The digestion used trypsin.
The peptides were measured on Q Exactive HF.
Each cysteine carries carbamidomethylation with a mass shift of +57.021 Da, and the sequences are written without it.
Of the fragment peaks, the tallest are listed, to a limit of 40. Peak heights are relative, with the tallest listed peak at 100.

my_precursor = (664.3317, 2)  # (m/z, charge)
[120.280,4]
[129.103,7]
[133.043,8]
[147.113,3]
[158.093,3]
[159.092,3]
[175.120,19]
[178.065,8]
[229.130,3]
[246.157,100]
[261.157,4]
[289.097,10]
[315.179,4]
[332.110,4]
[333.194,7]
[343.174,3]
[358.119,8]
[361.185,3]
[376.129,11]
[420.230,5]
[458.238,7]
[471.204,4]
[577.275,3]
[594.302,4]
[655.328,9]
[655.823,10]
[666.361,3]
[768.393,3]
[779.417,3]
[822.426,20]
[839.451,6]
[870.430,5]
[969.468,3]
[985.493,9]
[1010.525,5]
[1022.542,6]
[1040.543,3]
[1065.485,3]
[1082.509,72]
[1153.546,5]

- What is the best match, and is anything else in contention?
  CQSLPQRPN(+0.98)AR (99%)

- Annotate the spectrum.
  133.043  a1
158.093  y1-NH3
175.120  y1
229.130  y2-NH3
246.157  y2
289.097  b2
343.174  y3-H2O
358.119  b3-H2O
361.185  y3
376.129  b3
420.230  y7^2
458.238  y4
471.204  b4-H2O
577.275  b10^2
594.302  PQRPN(+0.98) internal
655.328  p-H2O^2
655.823  p-NH3^2
822.426  y7-NH3
839.451  y7
870.430  b7
1022.542  y9-NH3
1065.485  b9-NH3
1082.509  b9
1153.546  b10